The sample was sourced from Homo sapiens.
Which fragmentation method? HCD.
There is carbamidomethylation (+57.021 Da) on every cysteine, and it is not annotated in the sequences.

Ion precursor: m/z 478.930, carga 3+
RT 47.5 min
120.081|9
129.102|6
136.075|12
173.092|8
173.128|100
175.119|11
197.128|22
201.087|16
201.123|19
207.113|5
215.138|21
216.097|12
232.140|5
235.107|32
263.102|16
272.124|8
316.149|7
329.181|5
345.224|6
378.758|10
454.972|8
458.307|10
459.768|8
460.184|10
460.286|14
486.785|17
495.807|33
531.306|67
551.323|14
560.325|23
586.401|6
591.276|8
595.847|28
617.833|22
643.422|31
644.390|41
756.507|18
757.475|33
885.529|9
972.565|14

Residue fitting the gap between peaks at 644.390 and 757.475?
The interval measures 113.085 and matches leucine or isoleucine (L/I), residue mass 113.084.

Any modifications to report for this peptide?
None to report.

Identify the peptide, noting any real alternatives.
SLDFSQILPMKR (99%)

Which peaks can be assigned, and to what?
* 120.081 = immonium F
* 173.128 = a2
* 175.119 = y1
* 201.123 = b2
* 207.113 = internal-FS-CO
* 216.097 = internal-SQ
* 235.107 = internal-FS
* 263.102 = internal-DF
* 316.149 = b3
* 329.181 = internal-SQI
* 486.785 = y8++
* 531.306 = y4
* 560.325 = y9++
* 617.833 = y10++
* 644.390 = y5
* 757.475 = y6
* 885.529 = y7
* 972.565 = y8

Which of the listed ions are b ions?
b2 and b3.

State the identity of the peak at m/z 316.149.
The signal at m/z 316.149 is annotated b3: the first 3 residues (SLD), charge 1+.